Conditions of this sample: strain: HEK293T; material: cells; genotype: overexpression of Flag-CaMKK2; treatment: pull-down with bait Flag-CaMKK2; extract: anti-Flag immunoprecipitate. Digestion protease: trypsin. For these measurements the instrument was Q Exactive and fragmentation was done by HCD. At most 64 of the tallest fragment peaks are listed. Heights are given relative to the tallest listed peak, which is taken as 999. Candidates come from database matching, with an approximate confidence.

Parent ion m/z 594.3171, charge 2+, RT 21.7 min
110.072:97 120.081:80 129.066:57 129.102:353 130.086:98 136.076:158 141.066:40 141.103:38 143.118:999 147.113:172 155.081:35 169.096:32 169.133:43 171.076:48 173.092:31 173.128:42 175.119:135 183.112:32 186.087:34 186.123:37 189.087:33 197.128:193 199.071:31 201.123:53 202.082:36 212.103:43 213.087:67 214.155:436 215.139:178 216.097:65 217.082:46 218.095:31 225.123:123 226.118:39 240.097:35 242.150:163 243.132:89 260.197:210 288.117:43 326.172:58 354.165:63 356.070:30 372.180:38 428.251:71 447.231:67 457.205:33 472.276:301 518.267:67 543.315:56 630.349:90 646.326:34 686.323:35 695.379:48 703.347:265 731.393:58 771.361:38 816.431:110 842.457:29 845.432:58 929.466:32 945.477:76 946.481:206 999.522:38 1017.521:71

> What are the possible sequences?
(cam)-LATNTSAPDLK (0.85)

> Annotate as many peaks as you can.
129.102 [y1-H2O] | 130.086 [y1-NH3] | 141.103 [int. AP-CO] | 143.118 [a1] | 147.113 [y1] | 155.081 [int. AT-H2O] | 169.096 [int. AP] | 171.076 [int. TS-H2O] | 173.092 [int. AT] | 189.087 [int. TS] | 213.087 [int. PD] | 214.155 [a2] | 216.097 [int. TN] | 242.150 [b2] | 260.197 [y2] | 326.172 [int. PDL] | 472.276 [y4] | 543.315 [y5] | 630.349 [y6] | 731.393 [y7] | 845.432 [y8] | 946.481 [y9] | 1017.521 [y10]

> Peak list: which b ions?
b2.

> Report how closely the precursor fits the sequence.
Against the calculated m/z of 594.3170, the error is +0.2 ppm.